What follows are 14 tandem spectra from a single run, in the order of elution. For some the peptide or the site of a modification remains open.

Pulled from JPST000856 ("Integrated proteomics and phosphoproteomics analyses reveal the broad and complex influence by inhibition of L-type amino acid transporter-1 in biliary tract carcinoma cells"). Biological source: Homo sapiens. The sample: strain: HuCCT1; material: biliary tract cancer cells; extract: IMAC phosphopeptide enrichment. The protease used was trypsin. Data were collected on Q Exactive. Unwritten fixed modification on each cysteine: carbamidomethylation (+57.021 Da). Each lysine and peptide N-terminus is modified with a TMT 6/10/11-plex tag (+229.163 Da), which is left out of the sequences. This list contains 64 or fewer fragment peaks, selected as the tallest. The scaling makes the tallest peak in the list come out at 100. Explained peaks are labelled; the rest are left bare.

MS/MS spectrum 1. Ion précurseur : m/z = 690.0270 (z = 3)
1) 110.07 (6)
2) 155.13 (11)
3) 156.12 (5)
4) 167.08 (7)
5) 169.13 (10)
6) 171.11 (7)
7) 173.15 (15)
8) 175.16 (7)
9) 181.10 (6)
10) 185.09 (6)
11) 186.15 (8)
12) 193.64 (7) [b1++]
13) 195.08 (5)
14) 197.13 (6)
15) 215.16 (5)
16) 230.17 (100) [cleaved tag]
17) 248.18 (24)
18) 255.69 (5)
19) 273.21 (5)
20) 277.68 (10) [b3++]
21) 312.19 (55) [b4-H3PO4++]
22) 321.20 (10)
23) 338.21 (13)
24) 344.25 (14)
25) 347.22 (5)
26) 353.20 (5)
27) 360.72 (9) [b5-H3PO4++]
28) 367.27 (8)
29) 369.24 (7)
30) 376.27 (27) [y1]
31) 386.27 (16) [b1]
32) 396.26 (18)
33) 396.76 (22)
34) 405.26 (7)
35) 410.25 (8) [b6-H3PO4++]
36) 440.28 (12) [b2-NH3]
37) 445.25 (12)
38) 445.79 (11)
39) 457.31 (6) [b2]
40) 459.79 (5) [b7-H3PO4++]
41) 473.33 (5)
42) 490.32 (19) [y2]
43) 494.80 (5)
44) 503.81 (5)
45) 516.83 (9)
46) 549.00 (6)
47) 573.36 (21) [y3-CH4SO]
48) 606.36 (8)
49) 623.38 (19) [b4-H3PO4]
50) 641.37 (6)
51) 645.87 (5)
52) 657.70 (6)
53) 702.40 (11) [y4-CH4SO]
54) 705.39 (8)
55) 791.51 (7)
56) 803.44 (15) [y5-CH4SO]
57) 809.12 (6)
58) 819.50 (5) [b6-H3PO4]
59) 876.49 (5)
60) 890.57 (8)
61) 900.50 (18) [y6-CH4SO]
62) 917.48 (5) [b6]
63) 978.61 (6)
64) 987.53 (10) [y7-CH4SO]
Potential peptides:
- RAPS[Phospho]PVVSPTEM[Oxidation]NK selected as M+1 98%
Bonds covered: 6 of 13; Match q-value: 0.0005

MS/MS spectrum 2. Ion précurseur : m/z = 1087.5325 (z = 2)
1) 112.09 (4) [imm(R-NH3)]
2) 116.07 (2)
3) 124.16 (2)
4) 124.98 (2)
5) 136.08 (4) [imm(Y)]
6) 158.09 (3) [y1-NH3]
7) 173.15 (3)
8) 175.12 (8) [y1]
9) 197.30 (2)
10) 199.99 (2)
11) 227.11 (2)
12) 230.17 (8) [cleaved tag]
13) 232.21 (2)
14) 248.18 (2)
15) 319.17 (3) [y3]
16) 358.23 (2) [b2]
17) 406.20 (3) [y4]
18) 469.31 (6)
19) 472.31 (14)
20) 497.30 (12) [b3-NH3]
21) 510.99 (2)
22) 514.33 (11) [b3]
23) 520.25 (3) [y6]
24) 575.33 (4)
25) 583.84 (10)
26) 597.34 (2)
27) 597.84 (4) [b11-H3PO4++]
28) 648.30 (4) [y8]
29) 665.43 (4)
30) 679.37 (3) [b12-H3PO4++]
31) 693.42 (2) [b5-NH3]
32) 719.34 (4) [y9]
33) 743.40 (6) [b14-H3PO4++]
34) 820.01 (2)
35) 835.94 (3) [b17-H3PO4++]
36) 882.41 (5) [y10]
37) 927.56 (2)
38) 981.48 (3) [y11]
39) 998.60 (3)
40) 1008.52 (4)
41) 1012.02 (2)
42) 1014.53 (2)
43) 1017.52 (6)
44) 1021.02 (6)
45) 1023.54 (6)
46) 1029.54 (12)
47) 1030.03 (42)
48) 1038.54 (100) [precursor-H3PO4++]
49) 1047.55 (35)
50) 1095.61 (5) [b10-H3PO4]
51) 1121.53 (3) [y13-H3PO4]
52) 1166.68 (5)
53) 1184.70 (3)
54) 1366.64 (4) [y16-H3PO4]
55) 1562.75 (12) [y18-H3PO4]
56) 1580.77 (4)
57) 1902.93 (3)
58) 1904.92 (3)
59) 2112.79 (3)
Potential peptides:
- GARPVSSAAS[Phospho]VYAGAGGSGSR 80%
- GARPVSS[Phospho]AASVYAGAGGSGSR 10%
- GARPVS[Phospho]SAASVYAGAGGSGSR 10%
These differ only in where the modification sits.

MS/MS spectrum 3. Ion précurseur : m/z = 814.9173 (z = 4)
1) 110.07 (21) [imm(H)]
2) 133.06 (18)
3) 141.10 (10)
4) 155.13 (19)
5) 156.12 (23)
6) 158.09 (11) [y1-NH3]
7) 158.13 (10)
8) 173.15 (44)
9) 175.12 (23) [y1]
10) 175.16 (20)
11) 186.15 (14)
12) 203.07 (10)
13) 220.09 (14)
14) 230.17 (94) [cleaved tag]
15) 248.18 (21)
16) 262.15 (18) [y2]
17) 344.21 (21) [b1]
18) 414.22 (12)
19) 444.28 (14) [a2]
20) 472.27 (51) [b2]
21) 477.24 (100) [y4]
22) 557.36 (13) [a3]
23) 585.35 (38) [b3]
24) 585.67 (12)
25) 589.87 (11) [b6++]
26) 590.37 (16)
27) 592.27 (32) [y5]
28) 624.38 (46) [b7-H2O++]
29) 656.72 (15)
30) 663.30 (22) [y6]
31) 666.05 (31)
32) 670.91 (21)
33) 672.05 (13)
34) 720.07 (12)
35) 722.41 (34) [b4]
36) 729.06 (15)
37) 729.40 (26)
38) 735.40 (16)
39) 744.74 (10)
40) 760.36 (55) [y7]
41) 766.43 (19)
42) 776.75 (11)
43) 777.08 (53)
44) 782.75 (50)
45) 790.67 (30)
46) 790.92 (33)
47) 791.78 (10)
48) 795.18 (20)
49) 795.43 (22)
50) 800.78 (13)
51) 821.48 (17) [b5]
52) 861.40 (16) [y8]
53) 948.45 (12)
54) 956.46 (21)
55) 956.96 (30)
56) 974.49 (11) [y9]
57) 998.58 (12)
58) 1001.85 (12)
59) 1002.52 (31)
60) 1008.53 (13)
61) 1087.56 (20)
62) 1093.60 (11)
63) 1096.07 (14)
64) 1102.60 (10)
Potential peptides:
- NQIHVKSPPREGS[Phospho]QGELTPAN[Deamidated]SQSR 90%
Bonds covered: 14 of 24

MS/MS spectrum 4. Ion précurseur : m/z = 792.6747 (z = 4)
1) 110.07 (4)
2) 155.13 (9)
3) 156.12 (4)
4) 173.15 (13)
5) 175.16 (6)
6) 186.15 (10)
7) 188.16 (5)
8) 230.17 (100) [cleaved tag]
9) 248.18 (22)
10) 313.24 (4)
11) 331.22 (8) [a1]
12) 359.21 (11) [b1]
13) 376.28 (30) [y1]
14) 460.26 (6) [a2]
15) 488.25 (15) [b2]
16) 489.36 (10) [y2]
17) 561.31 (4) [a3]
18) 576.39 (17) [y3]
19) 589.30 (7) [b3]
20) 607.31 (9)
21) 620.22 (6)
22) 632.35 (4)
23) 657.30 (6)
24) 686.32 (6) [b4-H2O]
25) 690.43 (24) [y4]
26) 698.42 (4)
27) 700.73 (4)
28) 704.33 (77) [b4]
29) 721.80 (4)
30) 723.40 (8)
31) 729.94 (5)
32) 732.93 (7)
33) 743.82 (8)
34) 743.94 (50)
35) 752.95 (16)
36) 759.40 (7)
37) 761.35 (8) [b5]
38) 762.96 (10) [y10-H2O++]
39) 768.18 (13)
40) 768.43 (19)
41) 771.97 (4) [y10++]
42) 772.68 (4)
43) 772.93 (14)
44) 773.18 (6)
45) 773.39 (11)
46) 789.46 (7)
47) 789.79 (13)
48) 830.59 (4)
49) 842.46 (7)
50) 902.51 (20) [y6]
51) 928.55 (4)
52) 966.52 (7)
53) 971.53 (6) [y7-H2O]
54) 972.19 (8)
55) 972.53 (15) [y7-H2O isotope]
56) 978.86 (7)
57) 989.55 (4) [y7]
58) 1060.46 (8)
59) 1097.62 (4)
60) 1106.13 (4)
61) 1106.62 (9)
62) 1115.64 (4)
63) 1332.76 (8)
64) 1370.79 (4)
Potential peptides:
- EETN[Deamidated]GPS[Phospho]NQKPVKSPDNSIK selected as M+1 90%
Bonds covered: 12 of 19

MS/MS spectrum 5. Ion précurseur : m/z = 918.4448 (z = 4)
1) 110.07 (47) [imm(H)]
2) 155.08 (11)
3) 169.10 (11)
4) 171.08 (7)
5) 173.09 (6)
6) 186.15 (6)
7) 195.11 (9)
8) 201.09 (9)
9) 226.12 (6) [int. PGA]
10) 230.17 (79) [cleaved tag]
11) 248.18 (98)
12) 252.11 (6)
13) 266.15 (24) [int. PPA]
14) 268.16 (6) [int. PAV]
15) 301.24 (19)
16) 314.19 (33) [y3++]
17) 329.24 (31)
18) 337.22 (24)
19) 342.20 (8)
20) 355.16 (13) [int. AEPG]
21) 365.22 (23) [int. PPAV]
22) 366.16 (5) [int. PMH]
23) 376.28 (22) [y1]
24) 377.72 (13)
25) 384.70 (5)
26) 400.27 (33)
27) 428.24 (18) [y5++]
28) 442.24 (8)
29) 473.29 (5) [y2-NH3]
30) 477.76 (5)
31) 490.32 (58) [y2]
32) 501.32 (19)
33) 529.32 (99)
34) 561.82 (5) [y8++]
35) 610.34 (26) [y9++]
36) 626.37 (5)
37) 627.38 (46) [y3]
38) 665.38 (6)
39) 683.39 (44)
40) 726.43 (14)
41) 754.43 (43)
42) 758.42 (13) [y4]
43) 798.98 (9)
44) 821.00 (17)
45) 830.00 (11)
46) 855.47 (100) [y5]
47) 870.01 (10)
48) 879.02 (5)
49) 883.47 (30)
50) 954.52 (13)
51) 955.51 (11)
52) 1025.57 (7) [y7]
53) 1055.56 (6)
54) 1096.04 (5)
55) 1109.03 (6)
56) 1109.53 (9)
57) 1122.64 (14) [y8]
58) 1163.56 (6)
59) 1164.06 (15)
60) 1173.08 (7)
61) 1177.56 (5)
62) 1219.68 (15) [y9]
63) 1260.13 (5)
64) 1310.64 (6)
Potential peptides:
- ARVAEPGAEATS[Phospho]STGEESGSEHPPAVPMHNK selected as M+2 20%
- ARVAEPGAEATSS[Phospho]TGEESGSEHPPAVPMHNK selected as M+2 15%
- ARVAEPGAEATSSTGEES[Phospho]GSEHPPAVPMHNK selected as M+2 15%
- ARVAEPGAEATSSTGEESGS[Phospho]EHPPAVPMHNK selected as M+2 15%
These differ only in where the modification sits.

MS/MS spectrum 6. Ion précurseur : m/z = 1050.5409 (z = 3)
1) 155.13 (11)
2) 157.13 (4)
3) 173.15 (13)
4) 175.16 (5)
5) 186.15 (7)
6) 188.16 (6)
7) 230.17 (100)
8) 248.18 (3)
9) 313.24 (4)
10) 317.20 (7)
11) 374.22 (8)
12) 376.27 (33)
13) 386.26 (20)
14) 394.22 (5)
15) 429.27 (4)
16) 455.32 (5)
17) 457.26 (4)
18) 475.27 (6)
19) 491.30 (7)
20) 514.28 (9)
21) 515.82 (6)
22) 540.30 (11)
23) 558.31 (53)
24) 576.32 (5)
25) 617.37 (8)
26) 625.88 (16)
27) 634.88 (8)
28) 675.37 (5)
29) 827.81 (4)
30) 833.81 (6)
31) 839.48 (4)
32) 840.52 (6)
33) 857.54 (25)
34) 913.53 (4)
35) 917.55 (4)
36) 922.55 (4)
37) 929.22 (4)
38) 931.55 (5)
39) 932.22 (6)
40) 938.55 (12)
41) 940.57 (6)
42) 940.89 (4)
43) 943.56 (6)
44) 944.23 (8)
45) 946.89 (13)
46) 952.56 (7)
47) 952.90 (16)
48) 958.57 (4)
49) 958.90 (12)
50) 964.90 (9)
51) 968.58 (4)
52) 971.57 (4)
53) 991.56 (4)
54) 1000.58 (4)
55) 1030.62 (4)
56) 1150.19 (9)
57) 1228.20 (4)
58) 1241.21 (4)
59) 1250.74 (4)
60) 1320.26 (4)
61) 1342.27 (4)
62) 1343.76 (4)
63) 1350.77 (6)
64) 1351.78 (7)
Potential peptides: not identified

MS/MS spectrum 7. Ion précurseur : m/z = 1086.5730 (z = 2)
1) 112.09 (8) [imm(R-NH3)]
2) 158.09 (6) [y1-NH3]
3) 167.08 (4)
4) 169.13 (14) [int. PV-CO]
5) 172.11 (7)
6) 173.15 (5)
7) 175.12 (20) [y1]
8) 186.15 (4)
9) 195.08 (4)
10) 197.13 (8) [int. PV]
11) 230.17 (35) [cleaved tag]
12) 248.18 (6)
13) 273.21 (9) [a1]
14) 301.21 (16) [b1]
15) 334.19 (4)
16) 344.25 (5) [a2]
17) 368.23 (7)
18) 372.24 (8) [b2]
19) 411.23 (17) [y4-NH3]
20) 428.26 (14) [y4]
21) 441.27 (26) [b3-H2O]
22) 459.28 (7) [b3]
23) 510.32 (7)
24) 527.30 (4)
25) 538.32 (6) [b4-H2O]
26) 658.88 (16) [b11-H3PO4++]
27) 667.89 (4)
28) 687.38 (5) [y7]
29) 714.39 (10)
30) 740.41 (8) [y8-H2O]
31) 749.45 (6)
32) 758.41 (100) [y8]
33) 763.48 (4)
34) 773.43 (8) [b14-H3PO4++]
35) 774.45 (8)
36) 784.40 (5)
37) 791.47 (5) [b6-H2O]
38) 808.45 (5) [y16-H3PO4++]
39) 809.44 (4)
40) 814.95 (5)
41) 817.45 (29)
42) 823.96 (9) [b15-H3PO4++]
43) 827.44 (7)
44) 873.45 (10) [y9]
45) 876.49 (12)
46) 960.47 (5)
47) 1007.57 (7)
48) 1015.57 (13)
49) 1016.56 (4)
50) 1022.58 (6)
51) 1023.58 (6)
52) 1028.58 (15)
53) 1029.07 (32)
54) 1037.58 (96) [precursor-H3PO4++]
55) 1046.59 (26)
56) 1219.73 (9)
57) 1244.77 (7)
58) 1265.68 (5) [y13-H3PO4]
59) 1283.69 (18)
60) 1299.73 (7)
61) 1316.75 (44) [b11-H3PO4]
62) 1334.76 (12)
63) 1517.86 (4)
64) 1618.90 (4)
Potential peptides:
- AASPPRPLLS[Phospho]N[Deamidated]ASATPVGR 90%
Bonds covered: 8 of 18

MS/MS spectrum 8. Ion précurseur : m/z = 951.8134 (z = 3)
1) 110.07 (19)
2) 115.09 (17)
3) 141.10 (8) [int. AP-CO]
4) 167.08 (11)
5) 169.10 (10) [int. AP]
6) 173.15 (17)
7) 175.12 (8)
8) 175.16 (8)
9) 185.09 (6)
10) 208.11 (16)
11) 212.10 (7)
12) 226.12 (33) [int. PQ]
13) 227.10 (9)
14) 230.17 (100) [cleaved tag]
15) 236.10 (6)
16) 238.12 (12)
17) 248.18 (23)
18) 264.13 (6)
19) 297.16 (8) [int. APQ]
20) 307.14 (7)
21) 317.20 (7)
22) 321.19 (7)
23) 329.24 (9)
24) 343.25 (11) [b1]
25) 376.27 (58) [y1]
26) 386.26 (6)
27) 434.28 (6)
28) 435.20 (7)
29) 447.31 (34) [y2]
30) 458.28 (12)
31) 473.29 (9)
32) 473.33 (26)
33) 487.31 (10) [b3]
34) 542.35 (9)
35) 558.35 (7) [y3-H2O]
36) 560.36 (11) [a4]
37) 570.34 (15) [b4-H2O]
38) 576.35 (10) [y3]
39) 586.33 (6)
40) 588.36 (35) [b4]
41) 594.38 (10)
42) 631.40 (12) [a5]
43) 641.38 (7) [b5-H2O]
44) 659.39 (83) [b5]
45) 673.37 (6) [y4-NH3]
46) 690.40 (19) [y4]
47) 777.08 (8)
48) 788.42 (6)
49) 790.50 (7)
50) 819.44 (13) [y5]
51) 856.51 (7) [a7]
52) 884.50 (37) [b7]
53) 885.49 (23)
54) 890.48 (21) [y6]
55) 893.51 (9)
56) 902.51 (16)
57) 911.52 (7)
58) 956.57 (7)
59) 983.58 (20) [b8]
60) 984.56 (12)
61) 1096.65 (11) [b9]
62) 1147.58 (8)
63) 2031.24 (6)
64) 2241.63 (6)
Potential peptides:
- LGSTAPQVLSTSS[Phospho]PAQQAENEAK selected as M+1 30%
- LGSTAPQVLS[Phospho]TSSPAQ[Deamidated]QAENEAK 25%
- LGSTAPQVLS[Phospho]TSSPAQQ[Deamidated]AENEAK 20%
- LGSTAPQVLS[Phospho]TSSPAQQAENEAK selected as M+1 10%

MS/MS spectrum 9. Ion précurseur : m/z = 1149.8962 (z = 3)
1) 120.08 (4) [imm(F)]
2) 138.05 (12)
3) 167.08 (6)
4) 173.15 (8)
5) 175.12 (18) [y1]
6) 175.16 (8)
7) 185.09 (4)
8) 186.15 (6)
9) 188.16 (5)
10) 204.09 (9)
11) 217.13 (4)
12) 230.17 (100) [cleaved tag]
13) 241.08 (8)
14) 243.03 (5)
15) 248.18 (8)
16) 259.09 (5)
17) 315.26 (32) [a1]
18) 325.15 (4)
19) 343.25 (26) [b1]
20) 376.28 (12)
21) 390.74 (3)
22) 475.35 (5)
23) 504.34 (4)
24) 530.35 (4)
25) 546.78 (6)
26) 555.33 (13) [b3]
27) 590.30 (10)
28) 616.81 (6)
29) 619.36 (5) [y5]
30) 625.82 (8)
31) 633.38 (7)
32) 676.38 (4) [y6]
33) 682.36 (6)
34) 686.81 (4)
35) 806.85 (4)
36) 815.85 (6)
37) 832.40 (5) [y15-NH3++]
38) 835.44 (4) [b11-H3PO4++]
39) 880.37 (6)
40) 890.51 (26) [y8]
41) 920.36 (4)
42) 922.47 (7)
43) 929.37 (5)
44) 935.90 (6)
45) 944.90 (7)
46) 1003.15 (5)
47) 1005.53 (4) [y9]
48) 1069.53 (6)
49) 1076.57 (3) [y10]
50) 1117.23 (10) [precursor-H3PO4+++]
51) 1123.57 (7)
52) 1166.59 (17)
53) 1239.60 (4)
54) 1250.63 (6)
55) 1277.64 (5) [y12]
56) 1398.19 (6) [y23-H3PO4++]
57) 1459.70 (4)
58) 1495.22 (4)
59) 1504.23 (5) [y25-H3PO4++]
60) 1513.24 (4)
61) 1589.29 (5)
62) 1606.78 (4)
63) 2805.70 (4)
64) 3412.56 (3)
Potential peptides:
- LPDS[Phospho]SN[Deamidated]KIEEDRCSNSADITGPSFIR 40%
- LPDSSNKIEEDRCS[Phospho]NSADITGPSFIR selected as M+1 20%
- LPDS[Phospho]SNKIEEDRCSNSADITGPSFIR selected as M+1 15%
- LPDSS[Phospho]NKIEEDRCSNSADITGPSFIR selected as M+1 10%

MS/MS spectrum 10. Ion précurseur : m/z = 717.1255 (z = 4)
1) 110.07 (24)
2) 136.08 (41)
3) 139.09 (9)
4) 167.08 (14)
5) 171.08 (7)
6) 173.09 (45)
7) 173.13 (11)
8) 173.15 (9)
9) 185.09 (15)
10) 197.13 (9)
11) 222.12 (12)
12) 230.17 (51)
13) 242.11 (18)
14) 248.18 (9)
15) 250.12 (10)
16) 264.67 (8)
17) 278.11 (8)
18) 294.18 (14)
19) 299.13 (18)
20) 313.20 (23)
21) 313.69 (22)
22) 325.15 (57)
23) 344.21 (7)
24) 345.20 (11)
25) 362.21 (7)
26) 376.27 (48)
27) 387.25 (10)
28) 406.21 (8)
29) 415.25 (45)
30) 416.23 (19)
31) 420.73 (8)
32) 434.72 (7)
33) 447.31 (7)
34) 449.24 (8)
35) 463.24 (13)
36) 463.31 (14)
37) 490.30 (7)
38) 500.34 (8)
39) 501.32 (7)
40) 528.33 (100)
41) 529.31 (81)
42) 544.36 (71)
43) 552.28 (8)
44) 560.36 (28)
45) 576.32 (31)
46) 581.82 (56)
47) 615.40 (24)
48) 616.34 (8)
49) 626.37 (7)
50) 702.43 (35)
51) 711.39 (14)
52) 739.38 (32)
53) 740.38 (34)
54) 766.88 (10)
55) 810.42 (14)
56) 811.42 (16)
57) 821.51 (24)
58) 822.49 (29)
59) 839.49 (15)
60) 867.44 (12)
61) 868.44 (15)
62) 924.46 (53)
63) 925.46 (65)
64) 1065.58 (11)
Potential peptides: not identified

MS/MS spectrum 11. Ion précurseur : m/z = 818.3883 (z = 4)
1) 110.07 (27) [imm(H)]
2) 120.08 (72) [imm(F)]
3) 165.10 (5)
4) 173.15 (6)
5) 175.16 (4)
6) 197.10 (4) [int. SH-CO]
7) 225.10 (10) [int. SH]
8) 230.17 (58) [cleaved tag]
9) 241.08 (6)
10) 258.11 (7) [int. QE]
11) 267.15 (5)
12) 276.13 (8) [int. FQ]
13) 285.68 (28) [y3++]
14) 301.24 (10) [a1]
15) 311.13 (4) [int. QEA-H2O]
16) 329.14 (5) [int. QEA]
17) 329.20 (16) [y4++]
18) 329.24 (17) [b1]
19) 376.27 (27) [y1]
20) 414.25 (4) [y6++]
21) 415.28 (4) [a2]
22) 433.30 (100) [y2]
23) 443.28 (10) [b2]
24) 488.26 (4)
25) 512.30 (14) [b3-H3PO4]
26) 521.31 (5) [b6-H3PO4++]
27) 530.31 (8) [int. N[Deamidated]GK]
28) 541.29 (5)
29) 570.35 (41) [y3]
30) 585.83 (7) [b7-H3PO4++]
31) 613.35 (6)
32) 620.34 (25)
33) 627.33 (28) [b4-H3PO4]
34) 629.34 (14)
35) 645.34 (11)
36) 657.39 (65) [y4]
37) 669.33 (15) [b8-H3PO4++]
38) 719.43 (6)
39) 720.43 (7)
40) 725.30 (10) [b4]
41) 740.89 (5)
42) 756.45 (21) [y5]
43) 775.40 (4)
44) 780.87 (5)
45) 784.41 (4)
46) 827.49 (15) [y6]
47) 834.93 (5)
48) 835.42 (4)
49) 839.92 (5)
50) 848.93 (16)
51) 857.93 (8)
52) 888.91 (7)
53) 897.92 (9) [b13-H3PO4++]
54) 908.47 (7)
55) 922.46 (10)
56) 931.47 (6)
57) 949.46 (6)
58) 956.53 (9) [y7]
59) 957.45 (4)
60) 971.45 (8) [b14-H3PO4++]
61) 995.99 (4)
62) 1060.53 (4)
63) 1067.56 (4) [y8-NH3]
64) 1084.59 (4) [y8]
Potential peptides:
- VNS[Phospho]N[Deamidated]GKES[Phospho]PGSSEFFQEAVSHGK 90%
Bonds covered: 11 of 22

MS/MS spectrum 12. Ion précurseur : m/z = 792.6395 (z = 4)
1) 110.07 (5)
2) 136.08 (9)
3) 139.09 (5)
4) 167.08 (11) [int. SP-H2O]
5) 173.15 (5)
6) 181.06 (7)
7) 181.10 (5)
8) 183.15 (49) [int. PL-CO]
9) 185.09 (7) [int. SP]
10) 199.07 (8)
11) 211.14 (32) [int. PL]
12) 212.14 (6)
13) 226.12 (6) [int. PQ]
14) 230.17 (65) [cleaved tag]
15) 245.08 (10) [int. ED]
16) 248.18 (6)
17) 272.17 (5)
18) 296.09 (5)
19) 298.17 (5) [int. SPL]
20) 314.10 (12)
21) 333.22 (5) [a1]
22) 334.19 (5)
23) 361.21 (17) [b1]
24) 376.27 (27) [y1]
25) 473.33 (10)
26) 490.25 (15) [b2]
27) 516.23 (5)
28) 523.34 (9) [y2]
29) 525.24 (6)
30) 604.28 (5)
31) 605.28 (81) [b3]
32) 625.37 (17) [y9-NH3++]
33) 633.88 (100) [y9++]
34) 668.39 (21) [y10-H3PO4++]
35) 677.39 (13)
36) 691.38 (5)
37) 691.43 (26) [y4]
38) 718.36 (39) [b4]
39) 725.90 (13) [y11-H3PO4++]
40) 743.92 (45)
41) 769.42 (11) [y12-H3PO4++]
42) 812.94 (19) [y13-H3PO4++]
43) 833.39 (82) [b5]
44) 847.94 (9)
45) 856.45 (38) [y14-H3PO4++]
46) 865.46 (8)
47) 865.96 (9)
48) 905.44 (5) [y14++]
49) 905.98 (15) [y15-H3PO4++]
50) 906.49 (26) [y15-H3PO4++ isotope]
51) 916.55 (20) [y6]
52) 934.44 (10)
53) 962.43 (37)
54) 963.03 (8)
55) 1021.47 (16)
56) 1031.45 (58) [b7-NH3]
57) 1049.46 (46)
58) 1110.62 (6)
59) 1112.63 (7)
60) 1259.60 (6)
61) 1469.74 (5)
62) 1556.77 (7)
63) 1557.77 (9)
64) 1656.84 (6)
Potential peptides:
- MEDLDQSPLVSSSDS[Phospho]PPRPQPAFK selected as M+1 95%
Bonds covered: 11 of 23

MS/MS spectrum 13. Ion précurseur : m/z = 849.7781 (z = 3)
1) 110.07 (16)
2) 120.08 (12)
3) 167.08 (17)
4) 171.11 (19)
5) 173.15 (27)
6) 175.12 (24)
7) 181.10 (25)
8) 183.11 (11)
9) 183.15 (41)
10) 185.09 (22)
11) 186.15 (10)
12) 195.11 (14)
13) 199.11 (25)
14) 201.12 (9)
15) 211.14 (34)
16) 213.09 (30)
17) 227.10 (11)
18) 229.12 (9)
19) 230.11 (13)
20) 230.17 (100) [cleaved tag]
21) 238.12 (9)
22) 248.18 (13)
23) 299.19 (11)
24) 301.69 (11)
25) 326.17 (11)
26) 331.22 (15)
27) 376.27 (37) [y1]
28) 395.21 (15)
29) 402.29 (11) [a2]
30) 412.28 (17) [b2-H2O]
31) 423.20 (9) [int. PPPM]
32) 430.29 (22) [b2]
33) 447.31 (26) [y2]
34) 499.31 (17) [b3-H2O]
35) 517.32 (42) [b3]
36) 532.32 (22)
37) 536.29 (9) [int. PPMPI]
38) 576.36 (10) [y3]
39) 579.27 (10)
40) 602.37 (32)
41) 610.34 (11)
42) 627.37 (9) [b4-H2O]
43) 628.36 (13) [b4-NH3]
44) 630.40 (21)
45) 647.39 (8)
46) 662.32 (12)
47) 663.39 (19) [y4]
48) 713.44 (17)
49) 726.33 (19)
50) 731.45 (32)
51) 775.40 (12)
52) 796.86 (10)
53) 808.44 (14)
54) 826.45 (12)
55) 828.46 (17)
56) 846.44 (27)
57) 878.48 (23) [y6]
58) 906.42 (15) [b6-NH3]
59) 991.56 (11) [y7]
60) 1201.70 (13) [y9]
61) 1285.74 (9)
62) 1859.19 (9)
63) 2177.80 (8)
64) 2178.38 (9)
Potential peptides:
- SLSQPT[Phospho]PPPMPILSQSEAK selected as M+1 55%
- SLSQ[Deamidated]PT[Phospho]PPPMPILSQSEAK 30%
- S[Phospho]LSQPTPPPMPILSQSEAK selected as M+1 10%

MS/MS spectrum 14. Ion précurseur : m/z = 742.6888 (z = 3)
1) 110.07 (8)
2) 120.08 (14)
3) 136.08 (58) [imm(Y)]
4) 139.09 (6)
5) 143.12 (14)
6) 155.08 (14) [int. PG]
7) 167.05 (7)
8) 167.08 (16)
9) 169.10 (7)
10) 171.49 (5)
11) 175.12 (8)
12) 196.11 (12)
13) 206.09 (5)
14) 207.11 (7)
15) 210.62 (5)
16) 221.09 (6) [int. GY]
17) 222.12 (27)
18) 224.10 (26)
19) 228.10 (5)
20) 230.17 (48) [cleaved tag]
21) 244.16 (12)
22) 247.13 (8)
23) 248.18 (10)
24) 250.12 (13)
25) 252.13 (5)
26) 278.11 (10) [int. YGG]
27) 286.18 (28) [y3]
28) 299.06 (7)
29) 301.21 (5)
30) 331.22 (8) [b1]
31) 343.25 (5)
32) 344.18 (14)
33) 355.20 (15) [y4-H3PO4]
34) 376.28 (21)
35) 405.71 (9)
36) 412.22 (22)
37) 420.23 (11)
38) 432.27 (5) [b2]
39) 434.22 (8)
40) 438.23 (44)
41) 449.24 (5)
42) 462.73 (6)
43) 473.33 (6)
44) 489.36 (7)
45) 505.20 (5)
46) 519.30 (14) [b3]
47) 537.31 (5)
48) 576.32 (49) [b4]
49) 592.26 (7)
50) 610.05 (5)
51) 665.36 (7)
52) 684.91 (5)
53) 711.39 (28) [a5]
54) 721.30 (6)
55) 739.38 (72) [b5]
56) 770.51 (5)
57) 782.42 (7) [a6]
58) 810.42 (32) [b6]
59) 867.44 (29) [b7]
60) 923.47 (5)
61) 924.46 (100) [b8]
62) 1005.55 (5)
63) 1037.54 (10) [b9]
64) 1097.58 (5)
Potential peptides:
- TTSGYAGGLSSAYGGLTS[Phospho]PGL 80%
- TTSGYAGGLS[Phospho]SAYGGLTSPGL 5%
- TTSGYAGGLSS[Phospho]AYGGLTSPGL 5%
These differ only in where the modification sits.